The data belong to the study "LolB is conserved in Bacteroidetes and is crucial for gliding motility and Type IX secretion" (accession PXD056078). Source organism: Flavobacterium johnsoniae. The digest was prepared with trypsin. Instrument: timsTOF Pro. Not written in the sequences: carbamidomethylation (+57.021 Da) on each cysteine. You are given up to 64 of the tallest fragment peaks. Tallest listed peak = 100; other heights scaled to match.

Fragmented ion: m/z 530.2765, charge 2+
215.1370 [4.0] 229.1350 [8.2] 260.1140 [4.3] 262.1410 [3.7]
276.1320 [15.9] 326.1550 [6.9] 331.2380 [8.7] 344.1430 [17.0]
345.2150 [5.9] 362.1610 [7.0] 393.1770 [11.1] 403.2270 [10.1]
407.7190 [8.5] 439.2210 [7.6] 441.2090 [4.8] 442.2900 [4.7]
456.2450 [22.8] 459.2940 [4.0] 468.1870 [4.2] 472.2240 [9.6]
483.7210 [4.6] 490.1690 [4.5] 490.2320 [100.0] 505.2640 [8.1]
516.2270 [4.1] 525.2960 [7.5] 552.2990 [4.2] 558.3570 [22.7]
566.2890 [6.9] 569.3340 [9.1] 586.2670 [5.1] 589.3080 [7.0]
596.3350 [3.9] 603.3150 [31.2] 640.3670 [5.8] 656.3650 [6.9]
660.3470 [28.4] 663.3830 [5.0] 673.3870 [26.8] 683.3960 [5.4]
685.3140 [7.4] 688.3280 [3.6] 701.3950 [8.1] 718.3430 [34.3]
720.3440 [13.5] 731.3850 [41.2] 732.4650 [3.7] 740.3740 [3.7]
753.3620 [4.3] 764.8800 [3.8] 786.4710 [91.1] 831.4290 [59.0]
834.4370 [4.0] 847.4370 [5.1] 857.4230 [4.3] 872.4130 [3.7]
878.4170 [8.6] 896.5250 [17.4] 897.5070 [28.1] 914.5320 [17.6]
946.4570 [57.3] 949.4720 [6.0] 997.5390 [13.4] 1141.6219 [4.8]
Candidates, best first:
  LDLDIPMDK 99%
PTMs: none; Molecular formula: C46H78N10O16S; Calculated monoisotopic mass: 1058.5318 Da; Error: +6.3 ppm; Share of listed intensity explained: 37%; Backbone bonds with an ion: 7 of 8; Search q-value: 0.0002; Species: Flavobacterium johnsoniae
Ion assignments:
215.1370 [4.0](n/a) 229.1350 [8.2](n/a) 260.1140 [4.3](n/a) 262.1410 [3.7](y(2))
276.1320 [15.9](n/a) 326.1550 [6.9](n/a) 331.2380 [8.7](n/a) 344.1430 [17.0](DLD internal)
345.2150 [5.9](n/a) 362.1610 [7.0](n/a) 393.1770 [11.1](y(3)) 403.2270 [10.1](n/a)
407.7190 [8.5](n/a) 439.2210 [7.6](b(4)-H2O) 441.2090 [4.8](n/a) 442.2900 [4.7](n/a)
456.2450 [22.8](n/a) 459.2940 [4.0](n/a) 468.1870 [4.2](n/a) 472.2240 [9.6](y(4)-H2O)
483.7210 [4.6](n/a) 490.1690 [4.5](n/a) 490.2320 [100.0](y(4)) 505.2640 [8.1](n/a)
516.2270 [4.1](n/a) 525.2960 [7.5](n/a) 552.2990 [4.2](b(5)-H2O) 558.3570 [22.7](n/a)
566.2890 [6.9](n/a) 569.3340 [9.1](n/a) 586.2670 [5.1](n/a) 589.3080 [7.0](n/a)
596.3350 [3.9](n/a) 603.3150 [31.2](y(5)) 640.3670 [5.8](n/a) 656.3650 [6.9](n/a)
660.3470 [28.4](n/a) 663.3830 [5.0](n/a) 673.3870 [26.8](n/a) 683.3960 [5.4](n/a)
685.3140 [7.4](n/a) 688.3280 [3.6](n/a) 701.3950 [8.1](n/a) 718.3430 [34.3](y(6))
720.3440 [13.5](n/a) 731.3850 [41.2](n/a) 732.4650 [3.7](n/a) 740.3740 [3.7](n/a)
753.3620 [4.3](n/a) 764.8800 [3.8](n/a) 786.4710 [91.1](n/a) 831.4290 [59.0](y(7))
834.4370 [4.0](n/a) 847.4370 [5.1](n/a) 857.4230 [4.3](n/a) 872.4130 [3.7](n/a)
878.4170 [8.6](n/a) 896.5250 [17.4](n/a) 897.5070 [28.1](n/a) 914.5320 [17.6](n/a)
946.4570 [57.3](y(8)) 949.4720 [6.0](n/a) 997.5390 [13.4](n/a) 1141.6219 [4.8](n/a)